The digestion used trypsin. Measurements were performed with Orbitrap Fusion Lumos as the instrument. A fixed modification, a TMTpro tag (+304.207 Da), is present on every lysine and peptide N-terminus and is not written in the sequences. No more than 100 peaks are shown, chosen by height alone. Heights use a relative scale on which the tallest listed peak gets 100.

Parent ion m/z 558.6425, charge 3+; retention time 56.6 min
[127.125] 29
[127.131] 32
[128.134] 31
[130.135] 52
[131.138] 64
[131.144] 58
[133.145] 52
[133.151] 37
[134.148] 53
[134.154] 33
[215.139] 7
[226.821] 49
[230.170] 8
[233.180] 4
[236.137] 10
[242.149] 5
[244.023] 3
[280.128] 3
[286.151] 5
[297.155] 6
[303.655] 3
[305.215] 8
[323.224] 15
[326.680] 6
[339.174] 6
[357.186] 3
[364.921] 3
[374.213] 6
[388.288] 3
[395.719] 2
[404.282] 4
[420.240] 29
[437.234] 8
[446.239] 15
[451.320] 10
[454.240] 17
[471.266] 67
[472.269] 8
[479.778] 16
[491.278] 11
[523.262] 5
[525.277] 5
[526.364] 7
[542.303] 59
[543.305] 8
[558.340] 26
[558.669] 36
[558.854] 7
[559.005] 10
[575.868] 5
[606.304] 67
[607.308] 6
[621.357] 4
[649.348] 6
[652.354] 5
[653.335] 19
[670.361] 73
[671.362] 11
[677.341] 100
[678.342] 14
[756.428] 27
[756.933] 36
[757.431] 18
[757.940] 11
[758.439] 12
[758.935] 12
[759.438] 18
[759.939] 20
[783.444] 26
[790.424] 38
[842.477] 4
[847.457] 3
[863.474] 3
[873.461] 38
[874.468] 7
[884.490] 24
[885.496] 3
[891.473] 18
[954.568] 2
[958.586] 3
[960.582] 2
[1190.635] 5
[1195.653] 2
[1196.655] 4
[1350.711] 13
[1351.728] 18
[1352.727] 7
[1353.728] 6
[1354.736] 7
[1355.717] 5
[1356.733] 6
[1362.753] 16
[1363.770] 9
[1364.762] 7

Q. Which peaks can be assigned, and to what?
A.
* 677.341 = b4
* 670.361 = y6
* 471.266 = y4
* 606.304 = b3
* 131.138 = tag reporter
* 542.303 = y5
* 131.144 = tag reporter
* 134.148 = tag reporter
* 133.145 = tag reporter
* 130.135 = tag reporter
* 790.424 = b5
* 873.461 = b6-H2O
* 133.151 = tag reporter
* 134.154 = tag reporter
* 127.131 = tag reporter
* 128.134 = tag reporter
* 127.125 = tag reporter
* 420.240 = b1
* 783.444 = y7
* 884.490 = y8
* 653.335 = y6-NH3
* 891.473 = b6
* 454.240 = y4-NH3
* 678.342 = b4 M+1
* 491.278 = b2
* 671.362 = y6 M+1
* 236.137 = y4++
* 305.215 = intact tag
* 543.305 = y5 M+1
* 472.269 = y4 M+1
* 874.468 = b6-H2O M+1
* 215.139 = LT internal
* 374.213 = y3
* 649.348 = a4
* 297.155 = QAP internal
* 607.308 = b3 M+1
* 242.149 = LQ internal
* 525.277 = y5-NH3
* 286.151 = y2-NH3
* 885.496 = y8 M+1
* 357.186 = y3-NH3
* 863.474 = a6

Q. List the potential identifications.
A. N[Deamidated]ADALTLQAPAQR [confident, 99%]

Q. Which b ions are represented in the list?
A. b1, b2, b3, b4, b5 and b6.

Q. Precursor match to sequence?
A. The mass error is -0.7 ppm, as the calculated m/z is 558.6429.

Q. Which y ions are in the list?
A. y3, y4, y5, y6, y7 and y8.

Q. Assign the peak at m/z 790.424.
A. m/z 790.424, ion b5, the first 5 residues (NADAL), charge 1+.